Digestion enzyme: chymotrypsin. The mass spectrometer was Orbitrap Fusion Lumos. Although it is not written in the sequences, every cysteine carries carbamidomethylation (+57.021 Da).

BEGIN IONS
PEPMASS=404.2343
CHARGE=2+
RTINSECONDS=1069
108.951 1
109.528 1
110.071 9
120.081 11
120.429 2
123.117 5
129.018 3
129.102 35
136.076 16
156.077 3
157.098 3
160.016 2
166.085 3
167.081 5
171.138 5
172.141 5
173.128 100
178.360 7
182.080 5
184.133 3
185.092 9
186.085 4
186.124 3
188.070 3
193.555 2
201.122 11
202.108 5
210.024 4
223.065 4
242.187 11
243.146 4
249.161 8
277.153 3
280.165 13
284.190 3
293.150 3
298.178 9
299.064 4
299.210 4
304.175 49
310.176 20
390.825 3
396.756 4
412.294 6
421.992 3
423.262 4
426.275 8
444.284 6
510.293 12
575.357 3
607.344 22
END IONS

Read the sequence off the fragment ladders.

The neutral mass calculated from the precursor m/z 404.2343 and charge 2+ is 806.454 Da.

Beginning at water plus a proton (19.018), read the y ions from the C-terminus:
y1 182.080: +163.062 = Y
y2 310.176: +128.096 = K
y3 423.262: +113.086 = L/I
y4 510.293: +87.031 = S
y5 607.344: +97.051 = P
Interval from the last y ion to the full peptide (MH+): 200.12 = a gap that may be L/I + S, or T + V (this step gives no order)

The b ions, taken from the N-terminus, build up from a proton (1.007):
b2 201.122: +200.115 = a gap that may be L/I + S, or T + V (this step gives no order)
b3 298.178: +97.056 = P

Partial sequence: <gap 200.115>PSLKY. L is written for L/I.

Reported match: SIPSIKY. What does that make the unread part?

200.115 = SI (calculated 200.116)
Its calculated mass is 806.454 Da, and the precursor gives 806.454.

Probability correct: 99%
Identified fragments:
ion	m/z
imm(Y)	136.076
int PS-CO	157.098
int PS-H2O	167.081
a(2)	173.128
y(1)	182.080
int PS	185.092
b(2)	201.122
int IK	242.187
b(3)-H2O	280.165
y(2)-NH3	293.150
b(3)	298.178
y(5)^2	304.175
y(2)	310.176
y(3)	423.262
y(4)	510.293
y(5)	607.344